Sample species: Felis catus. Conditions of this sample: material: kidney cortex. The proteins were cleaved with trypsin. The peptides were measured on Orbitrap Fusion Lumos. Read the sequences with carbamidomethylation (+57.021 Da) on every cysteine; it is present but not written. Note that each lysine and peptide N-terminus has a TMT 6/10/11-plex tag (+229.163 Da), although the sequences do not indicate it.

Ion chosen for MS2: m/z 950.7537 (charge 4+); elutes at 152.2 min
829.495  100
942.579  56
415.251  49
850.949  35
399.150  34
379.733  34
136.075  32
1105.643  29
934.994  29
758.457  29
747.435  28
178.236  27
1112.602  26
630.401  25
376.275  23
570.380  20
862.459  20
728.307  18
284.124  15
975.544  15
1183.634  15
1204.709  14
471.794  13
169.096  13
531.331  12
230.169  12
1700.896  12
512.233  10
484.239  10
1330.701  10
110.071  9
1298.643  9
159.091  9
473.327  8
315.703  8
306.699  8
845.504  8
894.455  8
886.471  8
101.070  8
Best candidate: ITSVQAIYVPADDLTDPAPATTFAHLDATTVLSR
Match probability: 0.90
Calculated monoisotopic mass: 3798.9883 Da | Precursor error: -0.7 ppm | Bond coverage: 16 of 33 | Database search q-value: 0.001 | Cleavage: one end was not made by the enzyme
Fragment ions: 829.495 is b6; 942.579 is b7; 415.251 is int TTVL; 850.949 is y16++; 399.150 is int PADD; 136.075 is Imm-Y; 1105.643 is b8; 934.994 is y18++; 758.457 is b5; 747.435 is y7; 1112.602 is y10; 630.401 is b4; 862.459 is y8; 284.124 is int PAD; 975.544 is y9; 1183.634 is y11; 1204.709 is b9; 169.096 is int PA; 531.331 is b3; 230.169 is whole tag; 1700.896 is y16; 512.233 is int PADDL; 1330.701 is y12; 110.071 is Imm-H; 1298.643 is y25++; 886.471 is y17++; 101.070 is Imm-Q